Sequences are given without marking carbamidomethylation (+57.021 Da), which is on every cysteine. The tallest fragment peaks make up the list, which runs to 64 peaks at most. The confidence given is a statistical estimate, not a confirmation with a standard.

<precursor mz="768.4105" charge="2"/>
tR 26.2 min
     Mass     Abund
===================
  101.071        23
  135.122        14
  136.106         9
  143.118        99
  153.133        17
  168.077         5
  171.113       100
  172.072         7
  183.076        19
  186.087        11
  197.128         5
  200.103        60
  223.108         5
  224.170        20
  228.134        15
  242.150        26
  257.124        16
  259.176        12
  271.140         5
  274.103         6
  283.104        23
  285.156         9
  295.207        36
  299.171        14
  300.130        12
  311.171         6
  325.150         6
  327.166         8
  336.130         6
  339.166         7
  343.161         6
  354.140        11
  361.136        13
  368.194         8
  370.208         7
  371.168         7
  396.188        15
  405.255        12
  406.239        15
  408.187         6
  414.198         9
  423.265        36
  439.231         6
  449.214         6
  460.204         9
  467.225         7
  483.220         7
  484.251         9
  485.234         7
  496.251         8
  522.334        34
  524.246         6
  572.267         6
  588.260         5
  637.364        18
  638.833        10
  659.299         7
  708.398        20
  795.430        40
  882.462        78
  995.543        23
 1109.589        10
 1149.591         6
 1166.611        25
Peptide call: AVAQGNLSSADVQAAK(+6) (very strong, 99%)
Mods: a heavy SILAC label on K16 | Chemical formula: C57[13C]6H108N20O24 | Precursor mass error: +1.2 ppm | Intensity explained: 80% | Cleavages seen: 14 of 15 | Protein: Cytochrome b-c1 complex subunit 2, mitochondrial (Uqcrc2, Q9DB77) | Taxon: Mus musculus | Order taken from the database: A1-V2
Ion assignments: {"101.07": "imm(Q)", "135.12": "y1-18", "136.11": "y1-17", "143.12": "a2", "153.13": "y1", "171.11": "b2", "172.07": "int GN", "186.09": "int QG", "200.10": "int AQ", "224.17": "y2", "228.13": "int NL", "242.15": "b3", "257.12": "int AQG", "271.14": "int QAA", "274.10": "int SAD", "285.16": "int GNL", "295.21": "y3", "299.17": "int VAQ", "300.13": "int QGN", "343.16": "int DVQ", "361.14": "int SSAD", "370.21": "b4", "371.17": "int AQGN", "405.26": "y4-18", "406.24": "y4-17", "414.20": "int ADVQ", "423.27": "y4", "522.33": "y5", "524.25": "b6-17", "637.36": "y6", "638.83": "y13-18^2+", "708.40": "y7", "795.43": "y8", "882.46": "y9", "995.54": "y10", "1109.59": "y11", "1149.59": "y12-17", "1166.61": "y12"}

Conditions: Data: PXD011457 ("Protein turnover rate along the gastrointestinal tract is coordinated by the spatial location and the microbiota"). In terms of species, the sample is from Mus musculus. Recorded for this sample: treatment: germ-free. Proteins were digested with trypsin. Fragmentation used: HCD.